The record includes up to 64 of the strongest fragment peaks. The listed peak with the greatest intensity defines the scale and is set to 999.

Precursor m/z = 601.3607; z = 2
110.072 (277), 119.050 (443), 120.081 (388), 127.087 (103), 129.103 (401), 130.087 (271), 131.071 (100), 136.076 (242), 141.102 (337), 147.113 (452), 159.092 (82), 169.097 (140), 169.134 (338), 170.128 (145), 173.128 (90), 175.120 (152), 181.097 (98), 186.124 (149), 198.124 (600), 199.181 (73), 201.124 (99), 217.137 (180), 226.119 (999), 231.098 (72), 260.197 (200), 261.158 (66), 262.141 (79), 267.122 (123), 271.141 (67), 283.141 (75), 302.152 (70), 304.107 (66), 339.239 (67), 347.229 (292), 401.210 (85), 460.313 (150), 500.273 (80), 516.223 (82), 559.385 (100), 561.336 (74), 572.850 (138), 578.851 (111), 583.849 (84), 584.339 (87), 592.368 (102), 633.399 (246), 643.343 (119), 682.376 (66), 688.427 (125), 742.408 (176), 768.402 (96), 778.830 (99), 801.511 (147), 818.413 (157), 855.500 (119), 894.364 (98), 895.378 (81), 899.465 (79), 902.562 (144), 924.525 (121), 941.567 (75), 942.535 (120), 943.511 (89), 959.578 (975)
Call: GK(+57.02)GTLEVLSLK (leaning)
Marked peaks: y(1) 147.113; y(2) 260.197; y(3) 347.229; y(4) 460.313; y(5) 559.385; y(6) 688.427; y(7) 801.511; y(8) 902.562; y(9) 959.578; y(10)++ 572.850; b(4) 401.210; b(6) 643.343; b(7) 742.408; b(8) 855.500; b(9) 942.535; y(1)-H2O 129.103; y(1)-NH3 130.087; y(9)-H2O 941.567; b(2)-NH3 226.119; b(3)-NH3 283.141; b(9)-H2O 924.525; precursor-H2O++ 592.368; int LS-CO 173.128; int LS 201.124

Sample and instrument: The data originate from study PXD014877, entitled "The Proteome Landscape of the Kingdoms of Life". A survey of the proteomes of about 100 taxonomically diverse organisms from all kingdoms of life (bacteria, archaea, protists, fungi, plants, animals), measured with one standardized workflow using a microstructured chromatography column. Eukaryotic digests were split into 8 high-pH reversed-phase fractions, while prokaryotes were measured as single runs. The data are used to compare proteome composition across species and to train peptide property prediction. Conditions of this sample: organism: Gallus gallus; fraction: high-pH fraction 7. enzyme=trypsin. Instrument = Q Exactive; fragmentation = HCD.